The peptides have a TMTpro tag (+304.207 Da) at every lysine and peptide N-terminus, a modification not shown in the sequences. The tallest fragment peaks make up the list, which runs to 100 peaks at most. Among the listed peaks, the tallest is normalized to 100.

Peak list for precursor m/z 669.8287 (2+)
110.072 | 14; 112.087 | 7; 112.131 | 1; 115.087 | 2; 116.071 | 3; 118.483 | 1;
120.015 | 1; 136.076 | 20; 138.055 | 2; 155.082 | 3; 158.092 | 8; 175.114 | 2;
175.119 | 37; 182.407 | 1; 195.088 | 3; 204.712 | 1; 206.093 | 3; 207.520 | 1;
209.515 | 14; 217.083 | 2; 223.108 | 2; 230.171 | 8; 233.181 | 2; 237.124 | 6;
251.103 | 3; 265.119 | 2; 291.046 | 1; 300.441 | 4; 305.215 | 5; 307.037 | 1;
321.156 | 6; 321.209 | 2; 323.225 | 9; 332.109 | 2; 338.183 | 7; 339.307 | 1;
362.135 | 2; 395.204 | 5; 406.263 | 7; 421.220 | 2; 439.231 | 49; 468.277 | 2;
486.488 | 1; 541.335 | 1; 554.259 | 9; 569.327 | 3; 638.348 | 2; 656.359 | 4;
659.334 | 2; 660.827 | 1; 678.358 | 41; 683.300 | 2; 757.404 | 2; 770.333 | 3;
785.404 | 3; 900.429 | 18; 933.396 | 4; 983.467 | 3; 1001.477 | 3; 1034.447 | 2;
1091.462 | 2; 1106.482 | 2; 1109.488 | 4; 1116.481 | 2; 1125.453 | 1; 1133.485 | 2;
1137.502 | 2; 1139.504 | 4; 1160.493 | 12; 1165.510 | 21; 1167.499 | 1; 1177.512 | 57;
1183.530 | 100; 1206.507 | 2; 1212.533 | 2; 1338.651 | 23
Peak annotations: [(175.119, "y1 +R"), (338.183, "y2 +Y"), (439.231, "y3 +T"), (554.259, "y4 +D"), (683.300, "y5 +E"), (770.333, "y6 +S"), (933.396, "y7 +Y"), (406.263, "b1 +T"), (569.327, "b2 +Y"), (656.359, "b3 +S"), (785.404, "b4 +E"), (900.429, "b5 +D"), (1001.477, "b6 +T"), (158.092, "y1-NH3"), (321.156, "y2-NH3"), (421.220, "y3-H2O"), (638.348, "b3-H2O"), (983.467, "b6-H2O"), (541.335, "a2"), (757.404, "a4"), (660.827, "prec-H2O++"), (1338.651, "prec"), (332.109, "internal SED"), (112.087, "immonium R-NH3"), (136.076, "immonium Y"), (305.215, "whole tag")]
Rank 1: TYSEDTYR (99%)
Mods: only the fixed ones
Elemental formula: C52[13C]7H88N12[15N]2O21
Calculated monoisotopic mass: 1337.6424 Da
Intensity explained: 39%
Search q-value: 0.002
Source protein: Nuclear receptor subfamily 2 group C member 2 (NR2C2, P49116)
Order not shown by the fragments: none

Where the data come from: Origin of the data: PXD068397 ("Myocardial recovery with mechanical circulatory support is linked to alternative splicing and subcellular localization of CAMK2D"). Taxonomy: Homo sapiens. Digest: trypsin. Spectra were acquired on Q Exactive HF-X. The software merged each recognised isotope cluster into one peak at charge 1.